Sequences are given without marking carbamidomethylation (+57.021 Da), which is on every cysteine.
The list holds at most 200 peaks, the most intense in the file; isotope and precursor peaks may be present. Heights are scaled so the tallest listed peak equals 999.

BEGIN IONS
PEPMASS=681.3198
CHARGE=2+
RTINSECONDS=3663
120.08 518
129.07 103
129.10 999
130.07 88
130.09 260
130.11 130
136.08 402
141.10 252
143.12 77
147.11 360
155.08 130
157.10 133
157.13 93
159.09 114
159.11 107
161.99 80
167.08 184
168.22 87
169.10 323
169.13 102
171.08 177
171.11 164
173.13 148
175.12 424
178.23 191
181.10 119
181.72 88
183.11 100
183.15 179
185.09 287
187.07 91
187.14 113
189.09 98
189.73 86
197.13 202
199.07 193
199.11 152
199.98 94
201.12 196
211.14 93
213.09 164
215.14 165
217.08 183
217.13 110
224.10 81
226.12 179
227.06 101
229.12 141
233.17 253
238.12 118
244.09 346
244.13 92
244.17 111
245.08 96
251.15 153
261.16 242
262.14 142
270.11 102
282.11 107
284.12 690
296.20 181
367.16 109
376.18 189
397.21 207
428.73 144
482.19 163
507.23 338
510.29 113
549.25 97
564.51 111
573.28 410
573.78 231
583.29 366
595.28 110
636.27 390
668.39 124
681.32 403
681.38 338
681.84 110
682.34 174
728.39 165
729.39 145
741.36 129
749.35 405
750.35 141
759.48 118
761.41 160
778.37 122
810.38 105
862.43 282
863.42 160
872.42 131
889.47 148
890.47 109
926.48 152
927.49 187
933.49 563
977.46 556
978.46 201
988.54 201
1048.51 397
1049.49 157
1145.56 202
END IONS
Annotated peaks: y1 +K (147.11), y2 +D (262.14), y3 +N (376.18), y4 +M (507.23), y5 +E (636.27), y6 +L (749.35), y7 +L (862.43), y8 +D (977.46), y9 +A (1048.51), y10 +P (1145.56), y10 2+ (573.28), b2 +ES (217.08), y1-H2O (129.10), y1-NH3 (130.09), y2-H2O (244.13), b2-H2O (199.07), b4-H2O (367.16), b5-H2O (482.19), b6-H2O (595.28), a2 (189.09), prec 2+ (681.32), internal-PAD (284.12), internal-PADL (397.21), internal-PADLL (510.29), y1-H2O isotope (130.11), y10 2+ isotope (573.78), y6 isotope (750.35), y8 isotope (978.46)
Putative IDs:
#1 ESPADLLEMNDK, probability 0.99
PTMs: none
Chemical formula: C56H92N14O23S
Precursor mass error: +5.1 ppm
Explained intensity: 39%
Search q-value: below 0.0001
Protein: Reticulon-3 (Rtn3, Q9ES97)
Residues: 269-280
Residues whose order the peaks leave open: E1-S2

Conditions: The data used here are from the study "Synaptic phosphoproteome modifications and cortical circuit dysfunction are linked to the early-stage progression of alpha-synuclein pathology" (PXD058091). Sample source (organism): Mus musculus. Sample conditions: strain: C57; material: sensorimotor cortex homogenate; treatment: alpha-synuclein preformed fibrils; time: 3 months post-injection; extract: phosphopeptide enrichment (PolyMAC). Proteins were proteolysed with trypsin. The mass spectrometer used was Orbitrap Fusion Lumos, with HCD as the fragmentation method.